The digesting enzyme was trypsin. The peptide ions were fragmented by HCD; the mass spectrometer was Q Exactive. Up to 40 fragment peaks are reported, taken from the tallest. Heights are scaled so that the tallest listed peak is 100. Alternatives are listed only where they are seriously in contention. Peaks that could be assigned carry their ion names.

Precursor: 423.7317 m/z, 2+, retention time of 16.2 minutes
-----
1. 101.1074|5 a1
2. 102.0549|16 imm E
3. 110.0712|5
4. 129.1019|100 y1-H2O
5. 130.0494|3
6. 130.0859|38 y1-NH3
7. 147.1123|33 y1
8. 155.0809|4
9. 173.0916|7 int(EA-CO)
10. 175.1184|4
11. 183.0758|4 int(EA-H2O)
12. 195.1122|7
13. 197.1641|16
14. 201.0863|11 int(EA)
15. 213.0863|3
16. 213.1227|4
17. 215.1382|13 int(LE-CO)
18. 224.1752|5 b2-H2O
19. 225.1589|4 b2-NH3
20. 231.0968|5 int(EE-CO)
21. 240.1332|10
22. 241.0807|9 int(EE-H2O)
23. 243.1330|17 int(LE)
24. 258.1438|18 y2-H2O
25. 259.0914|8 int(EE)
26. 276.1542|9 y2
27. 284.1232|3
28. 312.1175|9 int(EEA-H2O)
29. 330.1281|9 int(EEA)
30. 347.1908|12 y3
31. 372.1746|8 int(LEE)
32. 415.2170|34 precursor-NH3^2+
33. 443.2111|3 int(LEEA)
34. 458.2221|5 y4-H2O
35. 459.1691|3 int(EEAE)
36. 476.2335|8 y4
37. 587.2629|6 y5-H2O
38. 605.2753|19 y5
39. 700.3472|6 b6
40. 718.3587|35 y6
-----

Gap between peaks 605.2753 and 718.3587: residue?
The gap amounts to 113.0834; the matching residue is leucine or isoleucine (L/I) at residue mass 113.0841.

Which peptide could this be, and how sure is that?
  KLEEAEK	0.99

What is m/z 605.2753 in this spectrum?
The peak at m/z 605.2753 is y5: the last 5 residues (EEAEK), charge 1+.

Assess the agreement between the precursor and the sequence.
Calculated m/z: 423.7320; error: -0.7 ppm.